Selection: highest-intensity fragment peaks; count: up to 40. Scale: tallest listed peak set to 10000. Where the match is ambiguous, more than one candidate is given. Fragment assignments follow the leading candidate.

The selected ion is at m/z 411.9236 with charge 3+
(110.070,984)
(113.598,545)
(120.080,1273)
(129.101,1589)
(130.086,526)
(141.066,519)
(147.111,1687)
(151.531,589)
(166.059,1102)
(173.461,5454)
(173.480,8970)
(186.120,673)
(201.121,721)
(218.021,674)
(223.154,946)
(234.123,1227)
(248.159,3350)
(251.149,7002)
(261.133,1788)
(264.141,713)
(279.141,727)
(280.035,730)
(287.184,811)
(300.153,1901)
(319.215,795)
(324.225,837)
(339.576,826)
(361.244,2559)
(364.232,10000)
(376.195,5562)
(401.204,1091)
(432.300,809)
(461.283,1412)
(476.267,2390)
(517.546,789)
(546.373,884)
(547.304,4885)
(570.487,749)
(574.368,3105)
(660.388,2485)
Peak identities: 147.111 = y1+ +K, 248.159 = y2+ +T, 361.244 = y3+ +L, 476.267 = y4+ +D, 547.304 = y5+ +A, 660.388 = y6+ +L, 251.149 = b2+ +IH, 364.232 = b3+ +I, 461.283 = b4+ +P, 574.368 = b5+ +L, 129.101 = y1-H2O+, 130.086 = y1-NH3+, 223.154 = a2+, 546.373 = a5+, 300.153 = int. LAD, 324.225 = int. IPL, 110.070 = imm(H)
Ranked matches:
* IHIPLLADLTK	99%
Monoisotopic mass: 1232.7493 Da
Bonds covered: 9 of 10
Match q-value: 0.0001
Residues the ladder does not order: I1-H2

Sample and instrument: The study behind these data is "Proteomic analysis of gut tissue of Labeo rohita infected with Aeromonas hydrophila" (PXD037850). Origin (species): Labeo rohita. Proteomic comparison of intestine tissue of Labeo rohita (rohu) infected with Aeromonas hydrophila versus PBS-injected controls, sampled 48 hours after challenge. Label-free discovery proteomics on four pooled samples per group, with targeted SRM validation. Experimental condition: material: intestine tissue; treatment: vehicle (PBS injection); time: 48 hours post infection. For digestion, trypsin was used. These are HCD spectra acquired on Orbitrap Fusion.